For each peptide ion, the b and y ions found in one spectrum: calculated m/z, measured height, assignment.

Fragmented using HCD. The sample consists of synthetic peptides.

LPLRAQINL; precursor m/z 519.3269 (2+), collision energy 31
132.102; 42 [y1]
246.145; 57 [y2]
340.216; 30 [b6++]
462.785; 48 [y8++]
679.425; 100 [b6]
714.426; 28 [y6]
792.509; 85 [b7]
827.510; 42 [y7]
906.552; 32 [b8]
924.562; 93 [y8]

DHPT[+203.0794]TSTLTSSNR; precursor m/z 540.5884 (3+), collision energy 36
175.119; 6 [y1]
253.093; 100 [b2]
350.146; 3 [b3]
376.194; 6 [y3]
463.226; 13 [y4]
564.274; 25 [y5]
677.358; 9 [y6]
778.405; 6 [y7]
865.437; 10 [y8]
966.485; 15 [y9]

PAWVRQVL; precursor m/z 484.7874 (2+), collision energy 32
132.102; 12 [y1]
169.097; 31 [b2]
231.170; 3 [y2]
355.176; 6 [b3]
369.706; 17 [b6++]
419.240; 5 [b7++]
515.330; 14 [y4]
610.346; 4 [b5]
614.398; 26 [y5]
738.405; 12 [b6]
800.478; 100 [y6]
837.473; 5 [b7]
871.515; 86 [y7]